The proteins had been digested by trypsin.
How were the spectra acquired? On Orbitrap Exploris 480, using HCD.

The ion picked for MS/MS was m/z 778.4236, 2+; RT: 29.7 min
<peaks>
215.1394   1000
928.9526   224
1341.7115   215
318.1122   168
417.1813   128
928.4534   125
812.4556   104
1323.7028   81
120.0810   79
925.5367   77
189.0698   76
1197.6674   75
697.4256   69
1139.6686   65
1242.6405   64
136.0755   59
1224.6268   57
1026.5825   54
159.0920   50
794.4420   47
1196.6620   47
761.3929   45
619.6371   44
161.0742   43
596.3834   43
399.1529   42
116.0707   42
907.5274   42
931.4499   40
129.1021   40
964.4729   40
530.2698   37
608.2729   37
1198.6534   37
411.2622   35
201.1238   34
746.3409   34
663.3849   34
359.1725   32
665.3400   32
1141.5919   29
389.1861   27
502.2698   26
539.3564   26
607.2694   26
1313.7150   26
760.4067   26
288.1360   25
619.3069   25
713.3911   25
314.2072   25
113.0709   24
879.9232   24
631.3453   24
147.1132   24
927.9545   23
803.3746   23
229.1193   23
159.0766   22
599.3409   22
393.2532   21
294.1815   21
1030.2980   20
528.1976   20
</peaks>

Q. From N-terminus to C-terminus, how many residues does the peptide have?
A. Length: 15 residues.

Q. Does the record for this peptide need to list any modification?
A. No, nothing to report.

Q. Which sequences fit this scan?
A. GMEVIDTGKPITVPV (fairly confident, 95%); GMEVITDGKPITVPV (doubtful, 5%)
The order of two neighbouring residues is in doubt.

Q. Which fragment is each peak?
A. y2 (215.1394); y3 (314.2072); y10 (1026.5825); y11 (1139.6686); b2 (189.0698); b3 (318.1122); b4 (417.1813); b5 (530.2698); b7 (746.3409); b9 (931.4499); b11 (1141.5919); b12 (1242.6405); b13 (1341.7115); b12-H2O (1224.6268); b13-H2O (1323.7028); a2 (161.0742); a4 (389.1861); a5 (502.2698); a13 (1313.7150); internal TG (159.0766); internal TV (201.1238); internal EV (229.1193); internal PITV (411.2622)